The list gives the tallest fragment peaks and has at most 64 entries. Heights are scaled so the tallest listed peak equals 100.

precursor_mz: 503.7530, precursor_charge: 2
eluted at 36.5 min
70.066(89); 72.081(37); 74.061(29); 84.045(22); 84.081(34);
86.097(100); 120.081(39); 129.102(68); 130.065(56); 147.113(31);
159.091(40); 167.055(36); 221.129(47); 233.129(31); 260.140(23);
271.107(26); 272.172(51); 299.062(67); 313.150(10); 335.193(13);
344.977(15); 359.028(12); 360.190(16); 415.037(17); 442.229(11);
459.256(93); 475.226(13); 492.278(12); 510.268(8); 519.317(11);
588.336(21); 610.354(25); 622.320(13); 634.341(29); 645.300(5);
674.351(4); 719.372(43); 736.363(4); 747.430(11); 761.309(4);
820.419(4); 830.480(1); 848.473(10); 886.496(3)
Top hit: WTPYPSQK (very strong)
Modified residues: none
Elemental formula: C48H67N11O13
Mass error: -0.5 ppm
Explained intensity: 47%
Cleavages seen: 6 of 7
Neutral mass: 1005.491 Da
Residues the ladder does not order: S6-Q7
Matched peaks: 459.256 is y4, 70.066 is P immonium, 129.102 is y1-H2O, 221.129 is y4-H2O²⁺, 719.372 is y6, 159.091 is W immonium, 84.081 is K-NH3 immonium, 147.113 is y1, 74.061 is T immonium, 260.140 is a2, 84.045 is Q-NH3 immonium, 360.190 is y6²⁺, 622.320 is y5, 442.229 is y4-NH3, 313.150 is internal-PSQ, 645.300 is b5, 820.419 is y7

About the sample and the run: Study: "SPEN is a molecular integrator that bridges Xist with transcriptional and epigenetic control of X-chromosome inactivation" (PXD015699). Organism of origin: Mus musculus. Sample conditions: material: nuclear extract; extract: GFP-trap immunoprecipitate. Peptides were generated by digestion with trypsin. Instrument: Q Exactive HF-X, HCD.